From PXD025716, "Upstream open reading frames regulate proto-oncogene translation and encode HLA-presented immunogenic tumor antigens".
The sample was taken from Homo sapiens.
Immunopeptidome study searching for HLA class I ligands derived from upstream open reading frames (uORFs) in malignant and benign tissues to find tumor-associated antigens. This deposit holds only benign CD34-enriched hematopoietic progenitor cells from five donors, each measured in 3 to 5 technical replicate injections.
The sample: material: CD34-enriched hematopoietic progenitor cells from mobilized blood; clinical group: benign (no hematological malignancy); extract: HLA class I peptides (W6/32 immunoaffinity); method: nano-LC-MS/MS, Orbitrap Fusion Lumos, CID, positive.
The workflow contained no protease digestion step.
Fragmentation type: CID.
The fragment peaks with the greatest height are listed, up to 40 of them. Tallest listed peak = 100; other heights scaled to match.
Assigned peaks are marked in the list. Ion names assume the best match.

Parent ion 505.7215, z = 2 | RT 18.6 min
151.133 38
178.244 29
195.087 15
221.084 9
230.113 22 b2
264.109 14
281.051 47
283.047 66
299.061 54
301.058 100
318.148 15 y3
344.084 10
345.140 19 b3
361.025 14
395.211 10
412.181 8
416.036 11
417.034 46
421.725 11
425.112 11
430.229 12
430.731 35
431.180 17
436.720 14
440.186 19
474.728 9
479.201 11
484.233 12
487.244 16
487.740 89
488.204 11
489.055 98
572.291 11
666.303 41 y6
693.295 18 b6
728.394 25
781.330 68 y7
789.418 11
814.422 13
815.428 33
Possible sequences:
1) TQDPNHPAM (0.90)
Mods: none | Molecular formula: C41H63N13O15S | Error: -0.3 ppm | Share of listed intensity explained: 17% | Cleavages seen: 3 of 8 | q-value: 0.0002 | Protein: Chromodomain-helicase-DNA-binding protein 5 (CHD5, Q8TDI0) | Measured neutral mass: 1009.428 Da